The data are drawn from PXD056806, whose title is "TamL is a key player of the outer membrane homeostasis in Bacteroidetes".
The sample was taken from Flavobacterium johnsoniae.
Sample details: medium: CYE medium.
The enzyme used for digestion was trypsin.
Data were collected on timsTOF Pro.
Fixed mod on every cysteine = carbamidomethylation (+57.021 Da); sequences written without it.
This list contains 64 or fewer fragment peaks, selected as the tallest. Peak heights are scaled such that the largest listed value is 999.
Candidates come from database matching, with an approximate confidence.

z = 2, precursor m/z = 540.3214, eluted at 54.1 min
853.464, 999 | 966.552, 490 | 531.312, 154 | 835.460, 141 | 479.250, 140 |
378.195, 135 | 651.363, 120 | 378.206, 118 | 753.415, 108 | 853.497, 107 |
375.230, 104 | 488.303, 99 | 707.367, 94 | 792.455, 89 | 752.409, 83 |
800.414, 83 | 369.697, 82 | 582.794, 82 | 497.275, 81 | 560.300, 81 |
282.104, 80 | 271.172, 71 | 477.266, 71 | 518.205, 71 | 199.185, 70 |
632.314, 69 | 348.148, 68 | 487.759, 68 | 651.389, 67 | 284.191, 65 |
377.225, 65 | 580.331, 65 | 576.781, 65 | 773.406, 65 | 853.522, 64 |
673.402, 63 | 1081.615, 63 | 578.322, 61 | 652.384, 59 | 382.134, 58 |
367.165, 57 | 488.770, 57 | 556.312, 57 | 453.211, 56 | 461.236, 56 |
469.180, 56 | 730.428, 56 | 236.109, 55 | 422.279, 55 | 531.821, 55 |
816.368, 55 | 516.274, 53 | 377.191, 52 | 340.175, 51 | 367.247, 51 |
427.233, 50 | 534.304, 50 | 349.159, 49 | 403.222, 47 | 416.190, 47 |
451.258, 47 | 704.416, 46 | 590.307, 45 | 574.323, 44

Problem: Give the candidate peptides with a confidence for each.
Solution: ILTTYLVEK [0.99]

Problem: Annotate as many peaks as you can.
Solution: 853.464 -> y7+, 966.552 -> y8+, 531.312 -> parent-H2O++, 835.460 -> y7-H2O+, 378.195 -> int TYL, 651.363 -> y5+, 488.303 -> y4+, 752.409 -> y6+, 477.266 -> int TYLV, 427.233 -> y7++, 574.323 -> b5-H2O+

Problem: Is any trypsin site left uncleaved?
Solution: None.

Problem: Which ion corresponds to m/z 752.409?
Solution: Assignment for m/z 752.409: y6+, i.e. the last 6 residues (TYLVEK), charge 1+.

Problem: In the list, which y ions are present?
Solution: y4, y5, y6, y7 and y8.